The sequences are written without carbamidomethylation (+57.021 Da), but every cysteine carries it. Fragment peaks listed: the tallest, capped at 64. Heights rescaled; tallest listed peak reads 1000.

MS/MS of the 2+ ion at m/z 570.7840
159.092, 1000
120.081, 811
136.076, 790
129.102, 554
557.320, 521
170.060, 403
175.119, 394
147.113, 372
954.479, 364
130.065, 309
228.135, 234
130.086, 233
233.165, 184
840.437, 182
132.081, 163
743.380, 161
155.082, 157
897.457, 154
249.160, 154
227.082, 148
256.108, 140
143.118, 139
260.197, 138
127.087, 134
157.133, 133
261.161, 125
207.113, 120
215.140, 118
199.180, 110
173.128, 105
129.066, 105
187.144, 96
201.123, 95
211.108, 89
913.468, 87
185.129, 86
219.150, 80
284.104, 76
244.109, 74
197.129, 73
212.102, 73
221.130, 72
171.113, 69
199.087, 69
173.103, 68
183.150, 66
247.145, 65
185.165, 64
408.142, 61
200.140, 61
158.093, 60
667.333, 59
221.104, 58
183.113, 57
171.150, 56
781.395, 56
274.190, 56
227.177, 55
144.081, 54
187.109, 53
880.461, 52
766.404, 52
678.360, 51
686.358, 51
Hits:
- WGGPGEPWVR: 99%
Chemical formula: C54H73N15O13
Precursor error: +1.9 ppm
Backbone bonds with an ion: 8 of 9
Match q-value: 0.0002
Residues whose order the peaks leave open: P7-W8
Peak assignments: y1+ 175.12 | y2+ 274.19 | y4+ 557.32 | y5+ 686.36 | y6+ 743.38 | y7+ 840.44 | y8+ 897.46 | y9+ 954.48 | b2+ 244.11 | y1-NH3+ 158.09 | internal-GGP 212.10 | imm W 159.09

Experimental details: The digestion used trypsin. Mass spectrometer Q Exactive HF, fragmentation HCD.